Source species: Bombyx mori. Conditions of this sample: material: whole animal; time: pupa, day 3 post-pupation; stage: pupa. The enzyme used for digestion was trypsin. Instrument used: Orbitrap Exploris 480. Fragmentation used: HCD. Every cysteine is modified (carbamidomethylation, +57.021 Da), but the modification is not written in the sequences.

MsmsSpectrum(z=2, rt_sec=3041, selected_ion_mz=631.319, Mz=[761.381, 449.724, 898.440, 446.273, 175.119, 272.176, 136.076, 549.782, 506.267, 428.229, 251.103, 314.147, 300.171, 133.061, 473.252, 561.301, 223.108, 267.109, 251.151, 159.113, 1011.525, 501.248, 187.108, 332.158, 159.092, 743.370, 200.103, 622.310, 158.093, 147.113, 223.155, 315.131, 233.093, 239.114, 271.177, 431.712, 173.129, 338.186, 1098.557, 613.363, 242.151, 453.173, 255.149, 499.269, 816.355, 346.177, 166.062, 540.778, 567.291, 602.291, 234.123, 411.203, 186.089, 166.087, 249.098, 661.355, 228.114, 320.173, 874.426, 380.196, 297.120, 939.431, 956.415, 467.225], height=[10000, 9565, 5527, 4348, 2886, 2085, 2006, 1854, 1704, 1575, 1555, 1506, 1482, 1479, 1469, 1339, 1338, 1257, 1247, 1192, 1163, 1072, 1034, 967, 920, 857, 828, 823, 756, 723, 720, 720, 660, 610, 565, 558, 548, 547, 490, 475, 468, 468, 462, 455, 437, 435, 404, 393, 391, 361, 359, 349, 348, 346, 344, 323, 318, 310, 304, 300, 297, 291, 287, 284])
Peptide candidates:
1. YSLHEADGTIR, 90%
Molecular formula: C54H84N16O19; Calculated monoisotopic mass: 1260.6099 Da; Share of listed intensity explained: 73%; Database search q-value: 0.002; Measured neutral mass: 1260.623 Da; Residues whose order the peaks leave open: E5-A6, G8-I10
Peak labels:
175.119,y1
446.273,y4
561.301,y5
761.381,y7
898.440,y8
449.724,y8 2+
1011.525,y9
506.267,y9 2+
1098.557,y10
549.782,y10 2+
251.103,b2
501.248,b4
816.355,b7
158.093,y1-NH3
271.177,y2-NH3
743.370,y7-H2O
540.778,y10-H2O 2+
233.093,b2-H2O
346.177,b3-H2O
956.415,b9-H2O
223.108,a2
473.252,a4
622.310,prec-H2O 2+
223.155,int LH-CO
239.114,int HE-CO
249.098,int HE-H2O
251.151,int LH
267.109,int HE
320.173,int SLH-H2O
338.186,int SLH
380.196,int LHE
453.173,int HEAD
467.225,int SLHE
136.076,imm. Y